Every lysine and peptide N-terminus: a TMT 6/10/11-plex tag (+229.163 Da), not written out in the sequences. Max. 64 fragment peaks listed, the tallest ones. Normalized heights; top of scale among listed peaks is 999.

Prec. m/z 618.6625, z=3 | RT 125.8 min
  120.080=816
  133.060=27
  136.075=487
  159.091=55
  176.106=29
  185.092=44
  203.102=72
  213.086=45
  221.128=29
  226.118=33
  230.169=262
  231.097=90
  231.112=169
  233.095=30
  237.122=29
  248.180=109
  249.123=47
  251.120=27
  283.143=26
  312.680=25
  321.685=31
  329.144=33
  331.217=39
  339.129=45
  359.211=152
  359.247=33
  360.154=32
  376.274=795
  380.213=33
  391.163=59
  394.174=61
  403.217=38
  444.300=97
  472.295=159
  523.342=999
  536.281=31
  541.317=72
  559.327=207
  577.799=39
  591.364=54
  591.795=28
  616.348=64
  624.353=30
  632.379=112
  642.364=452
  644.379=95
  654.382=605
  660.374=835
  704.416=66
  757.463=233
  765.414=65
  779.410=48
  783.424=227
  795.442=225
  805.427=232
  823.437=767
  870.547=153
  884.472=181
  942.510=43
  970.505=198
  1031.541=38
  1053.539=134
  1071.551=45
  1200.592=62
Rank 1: EISTYFTEMFK (prob. 0.99)
Modifications: only the fixed ones | Elemental formula: C81[13C]8H134N14[15N]2O24S | Precursor error: -1.6 ppm | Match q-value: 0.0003 | Protein match: LD15494p (Dmel\CG6321, Q9VTD9) | Residues: 80-90 | Organism: Drosophila melanogaster | Observed mass: 1852.966 Da
Identified fragments: 376.274 is y1, 523.342 is y2, 654.382 is y3, 783.424 is y4, 884.472 is y5, 1031.541 is y6, 359.211 is b1, 472.295 is b2, 559.327 is b3, 660.374 is b4, 823.437 is b5, 970.505 is b6, 1071.551 is b7, 1200.592 is b8, 359.247 is y1-NH3, 765.414 is y4-H2O, 541.317 is b3-H2O, 642.364 is b4-H2O, 805.427 is b5-H2O, 1053.539 is b7-H2O, 331.217 is a1, 444.300 is a2, 632.379 is a4, 795.442 is a5, 942.510 is a6, 203.102 is int. TE-CO, 213.086 is int. TE-H2O, 221.128 is int. FT-CO, 231.097 is int. TE, 231.112 is int. FT-H2O, 249.123 is int. FT, 120.080 is immonium F, 136.075 is immonium Y, 230.169 is whole tag

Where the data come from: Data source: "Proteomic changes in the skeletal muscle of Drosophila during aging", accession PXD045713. Sample source (organism): Drosophila melanogaster. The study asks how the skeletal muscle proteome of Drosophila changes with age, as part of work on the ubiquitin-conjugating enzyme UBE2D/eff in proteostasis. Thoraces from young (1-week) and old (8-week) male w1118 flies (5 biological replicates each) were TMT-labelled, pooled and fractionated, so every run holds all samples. Sample conditions: run type: fraction series; strain: w1118; material: thorax (skeletal muscle), male; mixed conditions: age 1 week and 8 weeks; fraction: 4. For digestion, trypsin was used. MS instrument: Orbitrap Fusion | fragmentation: HCD.